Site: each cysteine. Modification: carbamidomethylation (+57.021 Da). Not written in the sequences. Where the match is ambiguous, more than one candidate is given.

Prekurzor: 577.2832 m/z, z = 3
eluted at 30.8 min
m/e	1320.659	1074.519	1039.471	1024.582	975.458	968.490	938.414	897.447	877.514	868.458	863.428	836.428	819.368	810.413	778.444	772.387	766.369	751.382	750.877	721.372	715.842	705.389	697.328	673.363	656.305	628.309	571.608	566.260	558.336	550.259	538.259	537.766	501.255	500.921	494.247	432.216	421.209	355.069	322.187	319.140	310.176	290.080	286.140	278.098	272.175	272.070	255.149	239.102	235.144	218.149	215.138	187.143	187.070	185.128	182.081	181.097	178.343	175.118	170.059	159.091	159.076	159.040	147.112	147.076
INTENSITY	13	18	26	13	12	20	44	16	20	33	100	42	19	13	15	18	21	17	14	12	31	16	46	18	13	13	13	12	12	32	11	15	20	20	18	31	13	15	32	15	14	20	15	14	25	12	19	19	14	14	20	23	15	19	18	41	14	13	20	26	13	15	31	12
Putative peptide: WLDELNTHSDTTVAK
Probability: 90%
Could also be: n/a
Mods: none
Mass error: -2.4 ppm
Bonds covered: 5 of 14
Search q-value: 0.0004
Source protein: Ras-related protein RABA5c (RABA5C, P28187)
Species: Arabidopsis thaliana
Precursor neutral mass: 1728.828 Da
Stretches of unproven order: D3-H8, S9-V13
Peak assignments: y_1 at 147.11, y_2 at 218.15, y_7 at 721.37, y_13²⁺ at 715.84, y_14²⁺ at 772.39, y_8-NH3²⁺ at 421.21, a_2 at 272.18, p-NH3³⁺ at 571.61, Imm-W at 159.09

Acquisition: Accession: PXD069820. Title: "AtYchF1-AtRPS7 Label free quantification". Species of origin: Arabidopsis thaliana. Conditions of this sample: material: whole seedlings; time: 11 days old. Peptides were generated by digestion with trypsin. The measurements used Orbitrap Fusion Lumos as the mass spectrometer and HCD for fragmentation.